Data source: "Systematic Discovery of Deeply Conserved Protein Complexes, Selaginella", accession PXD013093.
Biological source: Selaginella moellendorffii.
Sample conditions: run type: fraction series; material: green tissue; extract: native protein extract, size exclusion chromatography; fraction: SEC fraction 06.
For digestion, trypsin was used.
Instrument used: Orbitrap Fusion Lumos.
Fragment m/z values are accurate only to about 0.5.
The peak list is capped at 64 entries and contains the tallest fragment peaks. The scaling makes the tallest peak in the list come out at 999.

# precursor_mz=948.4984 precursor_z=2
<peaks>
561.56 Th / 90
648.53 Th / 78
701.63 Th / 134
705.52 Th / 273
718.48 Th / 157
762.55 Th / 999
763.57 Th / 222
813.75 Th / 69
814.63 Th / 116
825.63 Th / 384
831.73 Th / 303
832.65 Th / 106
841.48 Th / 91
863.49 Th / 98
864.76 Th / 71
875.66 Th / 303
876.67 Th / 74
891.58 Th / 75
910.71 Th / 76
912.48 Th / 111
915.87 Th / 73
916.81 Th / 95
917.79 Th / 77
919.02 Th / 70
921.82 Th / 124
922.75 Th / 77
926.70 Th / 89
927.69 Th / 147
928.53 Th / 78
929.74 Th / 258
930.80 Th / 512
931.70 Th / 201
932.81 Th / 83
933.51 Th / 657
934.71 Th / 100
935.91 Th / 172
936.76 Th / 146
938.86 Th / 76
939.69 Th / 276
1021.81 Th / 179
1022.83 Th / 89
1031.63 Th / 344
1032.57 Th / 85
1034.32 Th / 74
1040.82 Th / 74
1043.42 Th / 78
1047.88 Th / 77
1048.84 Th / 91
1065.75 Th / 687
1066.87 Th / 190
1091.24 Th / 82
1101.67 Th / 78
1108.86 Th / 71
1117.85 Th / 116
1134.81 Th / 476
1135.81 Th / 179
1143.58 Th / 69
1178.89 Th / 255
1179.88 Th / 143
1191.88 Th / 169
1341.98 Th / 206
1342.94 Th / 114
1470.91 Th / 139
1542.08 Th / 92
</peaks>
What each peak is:
762.55 y8
1065.75 y10
1134.81 b9
875.66 y9
831.73 b7
939.69 precursor-H2O++
705.52 y7
1178.89 y11
763.57 y8 13C
1341.98 y12
1066.87 y10 13C
1021.81 b8
1135.81 b9 13C
1191.88 b10
718.48 b6
1179.88 y11 13C
1470.91 y13
701.63 b6-NH3
814.63 b7-NH3
1117.85 b9-NH3
1342.94 y12 13C
832.65 b7 13C
1542.08 y14
561.56 y5
1022.83 b8 13C
648.53 y6
876.67 y9 13C
813.75 b7-H2O
Sequences that fit:
1. QIIAEYIW[+3.9949]IGGSGTDIR (prob. 0.90)
PTMs: oxidation to kynurenine on W8
Theoretical neutral mass: 1894.9789 Da
Precursor error: +1.8 ppm
Explained intensity: 55%
Neutral mass: 1894.982 Da
Residues the ladder does not order: Q1-I3, G13-R17